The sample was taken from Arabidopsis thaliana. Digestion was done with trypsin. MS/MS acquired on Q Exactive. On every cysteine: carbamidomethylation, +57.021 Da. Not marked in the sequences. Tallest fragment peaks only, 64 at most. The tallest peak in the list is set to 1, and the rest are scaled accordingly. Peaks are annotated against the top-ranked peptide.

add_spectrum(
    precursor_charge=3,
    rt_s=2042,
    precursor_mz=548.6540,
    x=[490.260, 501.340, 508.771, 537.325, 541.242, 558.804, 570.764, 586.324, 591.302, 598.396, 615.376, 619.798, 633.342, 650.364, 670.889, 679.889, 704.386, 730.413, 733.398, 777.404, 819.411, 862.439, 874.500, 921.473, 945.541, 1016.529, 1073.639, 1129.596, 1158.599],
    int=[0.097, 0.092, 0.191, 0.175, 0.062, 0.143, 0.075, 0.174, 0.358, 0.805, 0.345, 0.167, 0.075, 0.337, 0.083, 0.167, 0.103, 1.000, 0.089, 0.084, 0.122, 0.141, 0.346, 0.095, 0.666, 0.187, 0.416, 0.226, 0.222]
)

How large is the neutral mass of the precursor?
By the relation M = (m/z − 1.00728) × 3, M is 1642.940 Da.

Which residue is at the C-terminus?
It is lysine (K).

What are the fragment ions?
730.413 is y14++; 598.396 is y6+; 945.541 is y9+; 1073.639 is y10+; 874.500 is y8+; 615.376 is y12++; 537.325 is y10++; 679.889 is y13++; 501.340 is y5+; 670.889 is y13-H2O++

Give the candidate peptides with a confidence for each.
ALTEGVKAFEPGLLAK [almost certain, 99%]

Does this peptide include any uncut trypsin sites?
n = 1; after K7.